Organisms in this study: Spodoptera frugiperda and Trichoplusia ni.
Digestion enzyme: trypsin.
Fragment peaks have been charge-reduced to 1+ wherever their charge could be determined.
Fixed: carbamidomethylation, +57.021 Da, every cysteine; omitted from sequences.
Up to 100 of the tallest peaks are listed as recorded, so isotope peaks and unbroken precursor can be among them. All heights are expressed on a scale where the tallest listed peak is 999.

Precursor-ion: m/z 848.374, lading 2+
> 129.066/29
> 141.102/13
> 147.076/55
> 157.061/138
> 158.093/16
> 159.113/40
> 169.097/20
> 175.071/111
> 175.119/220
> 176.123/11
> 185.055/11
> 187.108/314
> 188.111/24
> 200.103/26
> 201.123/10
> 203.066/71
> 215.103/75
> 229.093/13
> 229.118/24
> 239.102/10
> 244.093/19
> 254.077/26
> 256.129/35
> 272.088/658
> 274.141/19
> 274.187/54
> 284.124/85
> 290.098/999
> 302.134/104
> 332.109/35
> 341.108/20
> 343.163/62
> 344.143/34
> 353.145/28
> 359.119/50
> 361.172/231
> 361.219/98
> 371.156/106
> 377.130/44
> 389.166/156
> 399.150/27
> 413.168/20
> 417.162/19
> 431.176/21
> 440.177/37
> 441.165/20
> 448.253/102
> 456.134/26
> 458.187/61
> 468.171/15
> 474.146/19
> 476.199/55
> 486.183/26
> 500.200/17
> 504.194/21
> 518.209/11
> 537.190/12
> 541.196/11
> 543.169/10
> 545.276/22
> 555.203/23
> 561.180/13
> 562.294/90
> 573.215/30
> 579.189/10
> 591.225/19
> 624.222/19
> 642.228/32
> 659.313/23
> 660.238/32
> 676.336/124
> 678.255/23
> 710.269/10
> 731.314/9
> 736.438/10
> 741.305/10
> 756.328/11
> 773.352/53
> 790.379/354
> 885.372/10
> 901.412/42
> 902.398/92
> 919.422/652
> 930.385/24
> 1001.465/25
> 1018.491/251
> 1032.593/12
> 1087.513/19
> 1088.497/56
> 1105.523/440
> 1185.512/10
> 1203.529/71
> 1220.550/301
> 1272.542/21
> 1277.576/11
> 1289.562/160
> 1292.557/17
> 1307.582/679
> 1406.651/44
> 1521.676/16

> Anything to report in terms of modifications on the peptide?
No modifications to list.

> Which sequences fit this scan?
1. SSDVSDSVENNNSSVR	confident

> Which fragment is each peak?
175.12 -> y1, 274.19 -> y2, 361.22 -> y3, 448.25 -> y4, 562.29 -> y5, 676.34 -> y6, 790.38 -> y7, 919.42 -> y8, 1018.49 -> y9, 1105.52 -> y10, 1220.55 -> y11, 1307.58 -> y12, 1406.65 -> y13, 1521.68 -> y14, 175.07 -> b2, 290.10 -> b3, 389.17 -> b4, 476.20 -> b5, 591.23 -> b6, 678.26 -> b7, 158.09 -> y1-NH3, 659.31 -> y6-NH3, 773.35 -> y7-NH3, 901.41 -> y8-H2O, 902.40 -> y8-NH3, 1001.47 -> y9-NH3, 1087.51 -> y10-H2O, 1088.50 -> y10-NH3, 1203.53 -> y11-NH3, 1289.56 -> y12-H2O, 157.06 -> b2-H2O, 272.09 -> b3-H2O, 371.16 -> b4-H2O, 458.19 -> b5-H2O, 573.22 -> b6-H2O, 147.08 -> a2, 361.17 -> a4, 159.11 -> VS-CO internal, 169.10 -> VS-H2O internal, 185.06 -> SD-H2O internal, 187.11 -> VS internal, 201.12 -> VE-CO internal, 203.07 -> SD internal, 215.10 -> DV internal, 229.09 -> NN internal, 229.12 -> VE internal, 244.09 -> EN internal, 256.13 -> SSV-H2O internal, 274.14 -> SSV internal, 284.12 -> SDV-H2O internal, 302.13 -> SDV internal, 343.16 -> VEN internal, 417.16 -> DVSD internal, 431.18 -> DSVE internal, 176.12 -> y1 isotope, 188.11 -> VS internal isotope

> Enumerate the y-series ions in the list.
y1, y2, y3, y4, y5, y6, y7, y8, y9, y10, y11, y12, y13 and y14.

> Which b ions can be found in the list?
b2, b3, b4, b5, b6 and b7.

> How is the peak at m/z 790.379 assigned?
The annotation at m/z 790.379 is y7, which stands for the last 7 residues (NNNSSVR), charge 1+.

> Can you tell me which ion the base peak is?
What appears at m/z 290.098 is b3, namely the first 3 residues (SSD), charge 1+.